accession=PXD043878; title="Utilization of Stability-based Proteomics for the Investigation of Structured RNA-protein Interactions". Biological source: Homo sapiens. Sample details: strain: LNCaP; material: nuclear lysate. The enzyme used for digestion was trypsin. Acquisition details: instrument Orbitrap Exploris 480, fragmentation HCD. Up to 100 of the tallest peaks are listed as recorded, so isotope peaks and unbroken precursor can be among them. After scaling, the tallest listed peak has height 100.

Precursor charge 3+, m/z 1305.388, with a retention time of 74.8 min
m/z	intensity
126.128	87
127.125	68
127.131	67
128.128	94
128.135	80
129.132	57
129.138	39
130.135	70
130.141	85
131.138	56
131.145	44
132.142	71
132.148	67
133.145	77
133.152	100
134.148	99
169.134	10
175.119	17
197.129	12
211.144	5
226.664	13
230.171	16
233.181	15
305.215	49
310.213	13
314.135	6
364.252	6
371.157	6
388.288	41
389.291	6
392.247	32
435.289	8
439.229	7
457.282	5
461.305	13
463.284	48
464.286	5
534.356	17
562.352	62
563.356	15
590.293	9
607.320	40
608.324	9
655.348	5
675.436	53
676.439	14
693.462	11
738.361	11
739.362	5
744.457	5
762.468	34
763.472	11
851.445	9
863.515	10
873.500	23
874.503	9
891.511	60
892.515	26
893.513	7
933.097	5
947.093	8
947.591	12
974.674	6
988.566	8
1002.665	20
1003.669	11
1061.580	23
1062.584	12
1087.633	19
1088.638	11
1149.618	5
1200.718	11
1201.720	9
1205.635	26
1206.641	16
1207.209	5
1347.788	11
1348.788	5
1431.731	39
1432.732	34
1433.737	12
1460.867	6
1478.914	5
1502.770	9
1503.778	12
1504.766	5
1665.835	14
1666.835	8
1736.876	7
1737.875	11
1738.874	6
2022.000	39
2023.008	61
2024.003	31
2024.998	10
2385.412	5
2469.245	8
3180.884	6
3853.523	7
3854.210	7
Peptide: (tmtpro)-SAVLSEPVLFLK(tmtpro)PSTAYAPEGSPILMPAYTR, 99%
Theoretical neutral mass: 3913.1560 Da
Matched intensity: 93%
Cleavages seen: 23 of 30
Observed mass: 3913.142 Da
Order not fixed by the main ion series: P13-T15, P19-E20, G21-S22, P23-I24, P27-A28, Y29-T30
Matched peaks: y1 175.12; y3 439.23; y5 607.32; y6 738.36; y7 851.45; y9 1061.58; y11 1205.64; y13 1431.73; y14 1502.77; y15 1665.84; y16 1736.88; y19 2022.00; b1 392.25; b2 463.28; b3 562.35; b4 675.44; b5 762.47; b6 891.51; b7 988.57; b8 1087.63; b9 1200.72; b10 1347.79; b11 1460.87; b12++ 947.09; y5-NH3 590.29; b5-H2O 744.46; b6-H2O 873.50; a1 364.25; a2 435.29; a3 534.36; a6 863.52; int PV-CO 169.13; int PV 197.13; int PI 211.14; int PVL 310.21; int SEP 314.14; int PEGS 371.16; int PVLF 457.28; int FLK(tmtpro) 693.46; int PVLFLK(tmtpro) 1002.67; whole tag 305.22; reporter ion 126.13; reporter ion 127.13; reporter ion 127.13; reporter ion 128.13; reporter ion 128.14; reporter ion 129.13; reporter ion 129.14; reporter ion 130.14; reporter ion 130.14; reporter ion 131.14; reporter ion 131.15; reporter ion 132.14; reporter ion 132.15; reporter ion 133.15; reporter ion 133.15; reporter ion 134.15; b2 isotope 464.29; b3 isotope 563.36; y5 isotope 608.32; b4 isotope 676.44; y6 isotope 739.36; b5 isotope 763.47; b6-H2O isotope 874.50; b6 isotope 892.52; b6 2nd isotope 893.51; b12++ isotope 947.59; int PVLFLK(tmtpro) isotope 1003.67; y9 isotope 1062.58; b8 isotope 1088.64; b9 isotope 1201.72; y11 isotope 1206.64; b10 isotope 1348.79; y13 isotope 1432.73; y13 2nd isotope 1433.74; y14 isotope 1503.78; y15 isotope 1666.84; y16 isotope 1737.88; y16 2nd isotope 1738.87; y19 isotope 2023.01; y19 2nd isotope 2024.00; y19 3rd isotope 2025.00